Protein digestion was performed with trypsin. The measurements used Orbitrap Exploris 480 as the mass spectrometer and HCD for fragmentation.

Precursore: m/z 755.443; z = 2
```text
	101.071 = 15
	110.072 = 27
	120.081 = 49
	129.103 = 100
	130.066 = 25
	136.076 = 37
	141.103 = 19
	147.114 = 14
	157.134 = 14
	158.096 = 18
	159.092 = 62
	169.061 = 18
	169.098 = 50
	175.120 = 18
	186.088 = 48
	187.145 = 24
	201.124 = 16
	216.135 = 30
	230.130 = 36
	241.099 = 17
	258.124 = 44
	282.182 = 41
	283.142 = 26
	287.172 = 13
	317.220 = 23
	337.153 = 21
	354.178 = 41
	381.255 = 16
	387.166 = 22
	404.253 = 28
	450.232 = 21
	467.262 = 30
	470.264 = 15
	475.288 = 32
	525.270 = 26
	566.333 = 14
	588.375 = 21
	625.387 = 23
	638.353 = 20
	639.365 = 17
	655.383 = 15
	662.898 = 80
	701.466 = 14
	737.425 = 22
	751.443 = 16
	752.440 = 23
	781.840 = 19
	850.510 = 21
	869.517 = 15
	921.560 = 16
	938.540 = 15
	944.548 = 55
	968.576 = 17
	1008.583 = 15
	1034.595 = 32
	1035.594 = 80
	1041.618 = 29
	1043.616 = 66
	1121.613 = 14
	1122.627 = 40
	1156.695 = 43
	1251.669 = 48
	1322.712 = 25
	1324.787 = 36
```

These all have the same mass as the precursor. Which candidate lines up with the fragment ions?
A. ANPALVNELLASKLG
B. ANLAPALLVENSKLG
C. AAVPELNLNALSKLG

A, sequence ANPALVNELLASKLG.

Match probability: 99%
Explained peaks: b10 at 1035.594, y13++ at 662.898, y10 at 1043.616, y9 at 944.548, b2 at 186.088, y11 at 1156.695, b4 at 354.178, int PAL at 282.182, y13 at 1324.787, y5 at 475.288, b5 at 467.262, y4 at 404.253, b3 at 283.142, y3 at 317.220, b4-NH3 at 337.153, b5-NH3 at 450.232, y6 at 588.375, a2 at 158.096, b2-NH3 at 169.061, int NELL at 470.264, y7 at 701.466, b6 at 566.333, int ASK at 287.172
Likely also present: WAESPSVLLGSFSK (2+, m/z 754.40): y1 at 147.114, b2 at 258.124, b3 at 387.166, y5 at 525.270, y6 at 638.353, y7 at 751.443, y8 at 850.510, y10 at 1034.595